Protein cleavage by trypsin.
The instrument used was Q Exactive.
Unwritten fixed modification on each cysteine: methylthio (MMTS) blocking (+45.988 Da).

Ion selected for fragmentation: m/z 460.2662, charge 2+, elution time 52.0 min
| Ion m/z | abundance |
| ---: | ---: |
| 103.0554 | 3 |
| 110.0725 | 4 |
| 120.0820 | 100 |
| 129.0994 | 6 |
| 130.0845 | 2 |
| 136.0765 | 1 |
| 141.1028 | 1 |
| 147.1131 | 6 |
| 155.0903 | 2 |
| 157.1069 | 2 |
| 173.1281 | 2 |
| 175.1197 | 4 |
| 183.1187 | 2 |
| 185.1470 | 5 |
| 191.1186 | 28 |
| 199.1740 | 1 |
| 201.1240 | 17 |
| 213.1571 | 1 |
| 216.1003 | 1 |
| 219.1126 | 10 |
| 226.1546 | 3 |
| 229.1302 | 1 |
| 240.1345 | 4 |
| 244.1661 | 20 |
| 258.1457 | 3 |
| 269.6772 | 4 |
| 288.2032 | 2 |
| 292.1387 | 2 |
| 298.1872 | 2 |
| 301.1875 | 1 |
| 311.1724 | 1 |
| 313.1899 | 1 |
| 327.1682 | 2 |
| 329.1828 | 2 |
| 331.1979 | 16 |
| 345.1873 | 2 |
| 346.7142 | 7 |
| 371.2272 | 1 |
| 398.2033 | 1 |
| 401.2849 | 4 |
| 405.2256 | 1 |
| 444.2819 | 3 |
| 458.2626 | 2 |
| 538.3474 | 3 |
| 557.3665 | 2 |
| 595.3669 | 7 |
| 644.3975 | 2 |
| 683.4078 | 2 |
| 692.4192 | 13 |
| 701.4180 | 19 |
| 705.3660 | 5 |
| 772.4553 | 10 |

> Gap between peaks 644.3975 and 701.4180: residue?
The residue mass of glycine (G) is 57.0215, which matches the gap of 57.0205.

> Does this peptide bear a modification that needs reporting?
The answer is no.

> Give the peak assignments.
147.1131: y1 +K | 244.1661: y2 +P | 331.1979: y3 +S | 444.2819: y4 +I | 557.3665: y5 +L | 644.3975: y6 +S | 701.4180: y7 +G | 772.4553: y8 +A | 219.1126: b2 +FA | 130.0845: y1-NH3 | 226.1546: y2-H2O | 313.1899: y3-H2O | 683.4078: y7-H2O | 191.1186: a2 | 173.1281: internal SL-CO | 201.1240: internal SL | 216.1003: internal AGS | 240.1345: internal GSL-H2O | 258.1457: internal GSL | 329.1828: internal AGSL | 371.2272: internal GSLI | 120.0820: immonium F

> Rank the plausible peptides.
FAGSLISPK
Estimated probability: 99%
Close rivals: none in contention

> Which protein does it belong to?
Outer envelope pore protein 16, chloroplastic (KY290_027259, A0ABQ7UG92), residues 6 to 14 (other genes whose proteins hold it: 2).